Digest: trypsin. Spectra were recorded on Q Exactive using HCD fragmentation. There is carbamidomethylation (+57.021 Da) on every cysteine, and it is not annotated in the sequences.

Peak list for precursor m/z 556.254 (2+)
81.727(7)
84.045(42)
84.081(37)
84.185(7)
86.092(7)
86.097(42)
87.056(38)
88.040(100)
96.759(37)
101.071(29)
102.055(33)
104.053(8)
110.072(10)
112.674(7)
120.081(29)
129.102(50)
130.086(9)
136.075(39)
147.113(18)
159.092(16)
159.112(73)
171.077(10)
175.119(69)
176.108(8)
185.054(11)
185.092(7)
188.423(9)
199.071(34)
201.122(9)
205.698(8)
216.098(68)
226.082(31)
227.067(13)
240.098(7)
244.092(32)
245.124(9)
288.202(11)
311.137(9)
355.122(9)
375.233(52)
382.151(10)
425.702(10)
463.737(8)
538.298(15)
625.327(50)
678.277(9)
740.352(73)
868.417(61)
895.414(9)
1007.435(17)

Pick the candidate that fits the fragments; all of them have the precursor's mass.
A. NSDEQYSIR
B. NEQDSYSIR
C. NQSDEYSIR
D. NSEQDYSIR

Choice B (NEQDSYSIR). Matching the b and y ions to the spectrum gives 4 for A, 8 for B, 4 for C and 4 for D.

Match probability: 0.99
Labelled peaks: 175.119 is y1 +R, 288.202 is y2 +I, 375.233 is y3 +S, 538.298 is y4 +Y, 625.327 is y5 +S, 740.352 is y6 +D, 868.417 is y7 +Q, 244.092 is b2 +NE, 425.702 is y7-H2O 2+, 226.082 is b2-H2O, 227.067 is b2-NH3, 355.122 is b3-NH3, 87.056 is a1, 216.098 is a2, 201.122 is internal-SI, 84.045 is immonium E-H2O, 86.097 is immonium L/I, 88.040 is immonium D, 101.071 is immonium Q, 102.055 is immonium E, 136.075 is immonium Y